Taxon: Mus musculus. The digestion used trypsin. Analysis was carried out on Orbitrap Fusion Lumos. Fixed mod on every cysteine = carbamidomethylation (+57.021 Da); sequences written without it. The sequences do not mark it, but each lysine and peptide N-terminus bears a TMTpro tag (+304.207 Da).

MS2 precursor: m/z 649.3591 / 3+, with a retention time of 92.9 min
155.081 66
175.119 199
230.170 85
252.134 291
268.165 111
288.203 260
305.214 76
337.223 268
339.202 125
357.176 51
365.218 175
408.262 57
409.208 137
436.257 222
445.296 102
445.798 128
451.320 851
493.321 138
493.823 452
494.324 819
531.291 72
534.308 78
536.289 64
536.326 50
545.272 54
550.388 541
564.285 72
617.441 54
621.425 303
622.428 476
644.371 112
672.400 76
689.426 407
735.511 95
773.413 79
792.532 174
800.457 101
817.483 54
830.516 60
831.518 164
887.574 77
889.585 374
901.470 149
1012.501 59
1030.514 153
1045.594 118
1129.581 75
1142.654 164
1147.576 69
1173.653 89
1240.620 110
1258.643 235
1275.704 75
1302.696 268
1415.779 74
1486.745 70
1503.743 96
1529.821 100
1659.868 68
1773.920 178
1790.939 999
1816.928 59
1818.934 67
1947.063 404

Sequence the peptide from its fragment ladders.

The 3+ precursor at m/z 649.3591 corresponds to a neutral mass of 1945.055 Da.

y series, read from the C-terminus, starting from water plus a proton (19.018):
y1 175.119: +156.101 = R
y2 288.203: +113.084 = L/I
y4 531.291: +243.088 = a gap consistent with D + Q, or E + N, or G + W
y5 644.371: +113.080 = L/I
y6 773.413: +129.042 = E
y7 901.470: +128.057 = Q
y8 1030.514: +129.044 = E
y9 1129.581: +99.067 = V
MH+ minus the last y ion: 816.48 = a gap (residues unknown)

b series, reading in from the N-terminus, initial value a proton (1.007):
b 689.426: +688.419 = a gap (residues unknown)
b 817.483: +128.057 = Q
b 1045.594: +228.111 = a gap consistent with D + L/I, or E + V, or M + P
b 1173.653: +128.059 = Q
b 1302.696: +129.043 = E
b 1415.779: +113.083 = L/I
b 1529.821: +114.042 = N
Last b -> MH+ - H2O (whole peptide): 398.23 = a gap (residues unknown)

Between the cleavages of b 1529.821 and y 288.203, by the precursor mass: 129.05 = E

Sequence with mass gaps: [688.419]QVEQELNELR. I and L are not distinguished.

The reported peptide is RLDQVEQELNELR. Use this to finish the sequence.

688.419 Da is [TMTpro]-RLD, whose residues add up to 688.419.
Its calculated mass is 1945.055 Da, and the precursor gives 1945.055.

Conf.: 99%
Annotated peaks:
* 175.119 = y1
* 288.203 = y2
* 531.291 = y4
* 644.371 = y5
* 773.413 = y6
* 901.470 = y7
* 1030.514 = y8
* 1129.581 = y9
* 689.426 = b3
* 817.483 = b4
* 1045.594 = b6
* 1173.653 = b7
* 1302.696 = b8
* 1415.779 = b9
* 1529.821 = b10
* 1012.501 = y8-H2O
* 1240.620 = y10-NH3
* 672.400 = b3-NH3
* 800.457 = b4-NH3
* 357.176 = int. LDQ
* 305.214 = tag ion